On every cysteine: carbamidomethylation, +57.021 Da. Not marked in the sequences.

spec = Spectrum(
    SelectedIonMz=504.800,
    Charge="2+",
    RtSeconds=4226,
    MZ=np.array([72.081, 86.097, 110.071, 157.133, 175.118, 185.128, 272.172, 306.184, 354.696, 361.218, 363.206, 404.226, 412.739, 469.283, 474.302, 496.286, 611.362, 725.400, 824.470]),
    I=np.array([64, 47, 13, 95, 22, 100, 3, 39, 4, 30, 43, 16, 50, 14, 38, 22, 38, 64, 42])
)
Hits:
1. ALVNHLSVR [high]
Bonds covered: 7 of 8
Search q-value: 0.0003
Protein's organism: Pseudomonas putida
Observed mass: 1007.585 Da
Assigned peaks: [(175.12, "y1"), (361.22, "y3"), (474.30, "y4"), (611.36, "y5"), (306.18, "y5(2+)"), (725.40, "y6"), (363.21, "y6(2+)"), (824.47, "y7"), (412.74, "y7(2+)"), (469.28, "y8(2+)"), (185.13, "b2"), (354.70, "y6-NH3(2+)"), (404.23, "y7-NH3(2+)"), (157.13, "a2"), (496.29, "prec-NH3(2+)"), (72.08, "imm. V"), (86.10, "imm. L/I"), (110.07, "imm. H")]

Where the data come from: Origin (species): Pseudomonas putida KT2440. The protease used was trypsin. Instrument used: LTQ Orbitrap XL.